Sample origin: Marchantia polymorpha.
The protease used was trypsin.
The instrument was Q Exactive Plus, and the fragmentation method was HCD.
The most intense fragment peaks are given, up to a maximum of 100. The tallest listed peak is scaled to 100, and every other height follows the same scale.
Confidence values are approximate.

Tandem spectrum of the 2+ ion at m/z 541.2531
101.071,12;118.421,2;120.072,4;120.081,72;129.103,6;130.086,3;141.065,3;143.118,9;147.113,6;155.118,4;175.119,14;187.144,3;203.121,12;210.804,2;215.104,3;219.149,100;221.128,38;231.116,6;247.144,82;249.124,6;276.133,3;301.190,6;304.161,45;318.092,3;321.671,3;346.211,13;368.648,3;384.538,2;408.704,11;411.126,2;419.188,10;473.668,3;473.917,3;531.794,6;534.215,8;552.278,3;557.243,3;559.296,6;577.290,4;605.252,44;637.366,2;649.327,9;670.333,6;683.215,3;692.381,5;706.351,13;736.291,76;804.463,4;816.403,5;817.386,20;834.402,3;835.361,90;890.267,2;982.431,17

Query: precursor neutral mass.
The calculation (m/z − 1.00728) × 2 returns 1080.492 Da.

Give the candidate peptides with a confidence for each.
VFVMADDER
Assignment confidence: 0.99

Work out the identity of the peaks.
175.119 -> y1, 304.161 -> y2, 419.188 -> y3, 534.215 -> y4, 605.252 -> y5, 736.291 -> y6, 368.648 -> y6++, 835.361 -> y7, 982.431 -> y8, 247.144 -> b2, 346.211 -> b3, 219.149 -> a2, 203.121 -> int(VM-CO), 231.116 -> int(VM), 120.081 -> Imm-F

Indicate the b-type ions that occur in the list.
b2 and b3.

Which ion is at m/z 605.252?
m/z 605.252 represents y5, namely the last 5 residues (ADDER), charge 1+.